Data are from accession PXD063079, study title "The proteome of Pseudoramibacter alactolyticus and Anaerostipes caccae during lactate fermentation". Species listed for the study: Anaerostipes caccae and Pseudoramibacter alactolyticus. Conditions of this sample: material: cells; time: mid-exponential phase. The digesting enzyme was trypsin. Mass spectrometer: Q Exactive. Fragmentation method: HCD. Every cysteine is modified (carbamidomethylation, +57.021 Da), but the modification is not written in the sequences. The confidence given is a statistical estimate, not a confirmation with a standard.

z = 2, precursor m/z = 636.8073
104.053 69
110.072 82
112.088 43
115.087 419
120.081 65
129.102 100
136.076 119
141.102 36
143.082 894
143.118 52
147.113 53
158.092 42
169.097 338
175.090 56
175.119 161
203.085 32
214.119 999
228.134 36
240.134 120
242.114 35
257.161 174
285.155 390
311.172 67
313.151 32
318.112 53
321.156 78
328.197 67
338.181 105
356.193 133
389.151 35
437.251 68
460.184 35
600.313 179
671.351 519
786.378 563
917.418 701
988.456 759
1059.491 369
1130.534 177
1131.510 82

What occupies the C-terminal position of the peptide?
Arginine, written R.

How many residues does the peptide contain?
12 amino acid residues.

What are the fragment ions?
{"214.119": "b3", "143.082": "b2", "988.456": "y8", "917.418": "y7", "786.378": "y6", "671.351": "y5", "115.087": "a2", "285.155": "b4", "1059.491": "y9", "600.313": "y4", "1130.534": "y10", "257.161": "a4", "175.119": "y1", "356.193": "b5", "136.076": "Imm-Y", "338.181": "y2", "321.156": "y2-17", "104.053": "Imm-M", "437.251": "y3", "328.197": "a5", "175.090": "int AM-28", "318.112": "int AMD", "112.088": "Imm-R-17", "158.092": "y1-17", "389.151": "int AAMD", "203.085": "int AM"}

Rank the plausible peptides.
AAAAAMDAYVYR, firm

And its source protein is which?
Acetate kinase (ackA, B0M9X0, Anaerostipes caccae), residues 299 to 310.

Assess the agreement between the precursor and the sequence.
m/z calculated: 636.8057. Resulting error: +2.5 ppm.

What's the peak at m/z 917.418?
Peak m/z 917.418 -> y7: the last 7 residues (MDAYVYR), charge 1+.

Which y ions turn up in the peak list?
y1, y2, y3, y4, y5, y6, y7, y8, y9 and y10.